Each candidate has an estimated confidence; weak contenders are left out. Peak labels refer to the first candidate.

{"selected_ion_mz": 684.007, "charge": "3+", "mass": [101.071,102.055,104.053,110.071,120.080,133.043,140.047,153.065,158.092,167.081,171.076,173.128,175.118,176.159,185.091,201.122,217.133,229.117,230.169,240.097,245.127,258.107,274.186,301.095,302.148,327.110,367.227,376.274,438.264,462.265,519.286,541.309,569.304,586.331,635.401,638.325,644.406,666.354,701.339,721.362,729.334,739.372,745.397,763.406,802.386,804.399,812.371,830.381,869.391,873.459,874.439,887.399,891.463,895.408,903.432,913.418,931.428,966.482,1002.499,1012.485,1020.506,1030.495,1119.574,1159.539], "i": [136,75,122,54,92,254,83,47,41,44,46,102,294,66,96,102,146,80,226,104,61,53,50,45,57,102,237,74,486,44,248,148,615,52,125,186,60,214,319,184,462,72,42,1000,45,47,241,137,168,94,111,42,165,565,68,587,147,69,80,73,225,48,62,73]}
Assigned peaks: y(1)+ (175.118) | y(2)+ (274.186) | y(4)+ (462.265) | y(5)+ (519.286) | y(6)+ (666.354) | y(7)+ (763.406) | y(8)+ (891.463) | y(9)+ (1020.506) | y(10)+ (1119.574) | b(1)+ (367.227) | b(2)+ (438.264) | b(3)+ (569.304) | b(4)+ (729.334) | b(5)+ (830.381) | b(6)+ (931.428) | b(7)+ (1030.495) | b(8)+ (1159.539) | y(1)-NH3+ (158.092) | y(7)-H2O+ (745.397) | y(8)-H2O+ (873.459) | y(8)-NH3+ (874.439) | y(9)-H2O+ (1002.499) | b(5)-H2O+ (812.371) | b(6)-H2O+ (913.418) | b(7)-H2O+ (1012.485) | a(3)+ (541.309) | a(4)+ (701.339) | a(5)+ (802.386) | a(6)+ (903.432) | int. TV-CO (173.128) | int. TV (201.122) | int. PF-CO (217.133) | int. VE (229.117) | int. EQ-H2O (240.097) | int. PF (245.127) | int. EQ (258.107) | int. PFG (302.148) | immonium Q (101.071) | immonium E (102.055) | immonium M (104.053) | immonium H (110.071) | immonium F (120.080) | immonium C(cam) (133.043) | intact tag (230.169)
Top candidate: [TMT6plex]-HAMC[Carbamidomethyl]TTVEQPFGSTVR
Est. probability: 0.99
Modified residues: a TMT 6/10/11-plex tag on the N-terminus and carbamidomethylation on C4; Elemental formula: C84[13C]4H141N24[15N]O27S2; Calculated monoisotopic mass: 2048.9975 Da; Share of listed intensity explained: 79%; Backbone bonds with an ion: 14 of 15; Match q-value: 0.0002; Organism: Nematostella vectensis; Measured neutral mass: 2048.999 Da; Residues the ladder does not order: S13-T14

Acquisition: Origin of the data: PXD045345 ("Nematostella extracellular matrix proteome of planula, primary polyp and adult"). Origin (species): Nematostella vectensis. Conditions of this sample: material: decellularized mesoglea (extracellular matrix). Cleaved with trypsin. The data come from Q Exactive.